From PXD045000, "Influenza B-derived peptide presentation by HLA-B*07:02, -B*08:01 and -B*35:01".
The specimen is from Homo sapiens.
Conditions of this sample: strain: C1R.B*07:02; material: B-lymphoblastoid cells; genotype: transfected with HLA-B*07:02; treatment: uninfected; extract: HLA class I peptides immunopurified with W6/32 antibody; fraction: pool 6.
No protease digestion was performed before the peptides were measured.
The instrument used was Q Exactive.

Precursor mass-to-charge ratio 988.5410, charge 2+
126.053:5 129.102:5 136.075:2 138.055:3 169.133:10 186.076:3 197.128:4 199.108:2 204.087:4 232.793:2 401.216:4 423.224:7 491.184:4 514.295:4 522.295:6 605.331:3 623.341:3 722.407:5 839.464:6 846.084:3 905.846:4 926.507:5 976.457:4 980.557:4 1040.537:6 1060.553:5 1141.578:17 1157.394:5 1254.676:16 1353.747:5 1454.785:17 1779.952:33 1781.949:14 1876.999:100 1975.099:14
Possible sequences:
* VPPEVTVLTNSPVELREP (prob. 0.99)
Modifications: none
Calculated monoisotopic mass: 1975.0626 Da
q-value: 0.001
Observed mass: 1975.067 Da
Peak annotations:
| m/z | ion |
|---|---|
| 169.133 | a2 |
| 197.128 | b2 |
| 401.216 | y3 |
| 423.224 | b4 |
| 514.295 | y4 |
| 522.295 | b5 |
| 605.331 | b6-H2O |
| 623.341 | b6 |
| 722.407 | b7 |
| 839.464 | y7 |
| 926.507 | y8 |
| 1040.537 | y9 |
| 1141.578 | y10 |
| 1254.676 | y11 |
| 1353.747 | y12 |
| 1454.785 | y13 |
| 1779.952 | y16 |
| 1876.999 | y17 |